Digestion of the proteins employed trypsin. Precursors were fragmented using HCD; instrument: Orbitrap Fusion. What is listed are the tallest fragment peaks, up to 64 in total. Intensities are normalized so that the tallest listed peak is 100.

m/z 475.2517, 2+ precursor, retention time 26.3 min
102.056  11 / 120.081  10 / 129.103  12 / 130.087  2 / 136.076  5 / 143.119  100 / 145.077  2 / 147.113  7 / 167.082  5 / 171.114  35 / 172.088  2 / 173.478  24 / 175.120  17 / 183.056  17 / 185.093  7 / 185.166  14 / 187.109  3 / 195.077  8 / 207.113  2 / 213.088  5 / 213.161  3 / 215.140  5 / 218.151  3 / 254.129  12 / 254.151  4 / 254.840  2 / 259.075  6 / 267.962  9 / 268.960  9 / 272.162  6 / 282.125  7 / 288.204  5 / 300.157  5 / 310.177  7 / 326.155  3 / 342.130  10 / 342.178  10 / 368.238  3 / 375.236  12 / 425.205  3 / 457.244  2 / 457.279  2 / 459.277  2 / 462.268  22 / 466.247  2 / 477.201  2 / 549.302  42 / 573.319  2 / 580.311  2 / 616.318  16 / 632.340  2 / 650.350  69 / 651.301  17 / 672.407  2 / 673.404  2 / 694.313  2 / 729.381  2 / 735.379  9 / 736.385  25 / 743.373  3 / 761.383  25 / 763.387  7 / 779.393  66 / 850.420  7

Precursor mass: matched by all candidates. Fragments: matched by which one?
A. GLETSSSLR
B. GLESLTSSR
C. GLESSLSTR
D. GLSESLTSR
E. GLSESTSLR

A, peptide GLETSSSLR.

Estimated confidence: 0.99
Peak annotations:
m/z 102.056: E immonium
m/z 143.119: a(2)
m/z 171.114: b(2)
m/z 175.120: y(1)
m/z 272.162: a(3)
m/z 288.204: y(2)
m/z 300.157: b(3)
m/z 375.236: y(3)
m/z 462.268: y(4)
m/z 466.247: p-H2O^2+
m/z 549.302: y(5)
m/z 632.340: y(6)-H2O
m/z 650.350: y(6)
m/z 761.383: y(7)-H2O
m/z 779.393: y(7)